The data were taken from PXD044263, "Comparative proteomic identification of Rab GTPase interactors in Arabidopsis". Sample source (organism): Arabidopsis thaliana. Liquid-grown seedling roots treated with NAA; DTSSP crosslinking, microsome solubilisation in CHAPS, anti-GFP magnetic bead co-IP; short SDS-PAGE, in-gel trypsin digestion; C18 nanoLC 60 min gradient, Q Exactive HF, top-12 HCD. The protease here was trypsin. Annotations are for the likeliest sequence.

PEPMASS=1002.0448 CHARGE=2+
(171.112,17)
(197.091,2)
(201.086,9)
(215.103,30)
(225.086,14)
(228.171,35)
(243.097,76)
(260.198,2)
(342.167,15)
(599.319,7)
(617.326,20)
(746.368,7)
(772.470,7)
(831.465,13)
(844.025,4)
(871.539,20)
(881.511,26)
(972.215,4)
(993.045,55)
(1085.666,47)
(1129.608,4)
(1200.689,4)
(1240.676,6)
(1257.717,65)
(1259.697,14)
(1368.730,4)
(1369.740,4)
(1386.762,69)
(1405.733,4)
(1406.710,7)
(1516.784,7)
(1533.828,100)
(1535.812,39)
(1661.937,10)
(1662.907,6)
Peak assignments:
- a2, 215.103
- b2-H2O, 225.086
- int VK, 228.171
- b2, 243.097
- y2, 260.198
- b3, 342.167
- b5-H2O, 599.319
- b5, 617.326
- b6, 746.368
- y6, 772.470
- y14++, 831.465
- y7, 871.539
- prec-H2O++, 993.045
- y9, 1085.666
- y10, 1200.689
- y11-NH3, 1240.676
- y11, 1257.717
- y12-H2O, 1368.730
- y12-NH3, 1369.740
- y12, 1386.762
- y13-NH3, 1516.784
- y13, 1533.828
- y14, 1661.937
Peptide call: (+42.01)-AEVKFEGDTLVNRIELK (85%)
Mods: acetylation on the N-terminus; Chemical formula: C89H147N23O29; Monoisotopic mass: 2002.0735 Da; Precursor error: +0.8 ppm; Backbone bonds with an ion: 10 of 16; Protein match: Green fluorescent protein (GFP, P42212); Protein positions: 110-126; Species: Aequorea victoria; Observed mass: 2002.075 Da; Order taken from the database: A1-E2, T9-L10, N12-E15, L16-K17